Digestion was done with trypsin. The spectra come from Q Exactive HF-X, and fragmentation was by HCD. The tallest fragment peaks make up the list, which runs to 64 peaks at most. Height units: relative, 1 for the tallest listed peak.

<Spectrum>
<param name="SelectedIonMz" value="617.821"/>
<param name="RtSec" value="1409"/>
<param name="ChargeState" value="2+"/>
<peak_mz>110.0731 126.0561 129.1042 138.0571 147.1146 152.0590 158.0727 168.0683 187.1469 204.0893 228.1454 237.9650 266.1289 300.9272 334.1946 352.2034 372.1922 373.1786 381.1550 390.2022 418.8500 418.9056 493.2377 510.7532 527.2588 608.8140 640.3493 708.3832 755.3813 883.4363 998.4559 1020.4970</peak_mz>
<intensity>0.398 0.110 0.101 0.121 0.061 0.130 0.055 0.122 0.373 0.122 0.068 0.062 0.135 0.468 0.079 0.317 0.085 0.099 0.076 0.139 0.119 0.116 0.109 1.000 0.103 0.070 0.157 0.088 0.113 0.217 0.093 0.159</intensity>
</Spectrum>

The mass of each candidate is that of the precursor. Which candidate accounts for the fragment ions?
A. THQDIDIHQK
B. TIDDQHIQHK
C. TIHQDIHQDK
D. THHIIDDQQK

C

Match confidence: 99%
Ions assigned:
  147.1146 y1
  390.2022 y3
  527.2588 y4
  640.3493 y5
  755.3813 y6
  883.4363 y7
  1020.4970 y8
  510.7532 y8++
  352.2034 b3
  708.3832 b6
  129.1042 y1-H2O
  372.1922 y3-H2O
  373.1786 y3-NH3
  334.1946 b3-H2O
  187.1469 a2
  608.8140 parent-H2O++
  266.1289 int. HQ
  381.1550 int. HQD
  110.0731 imm H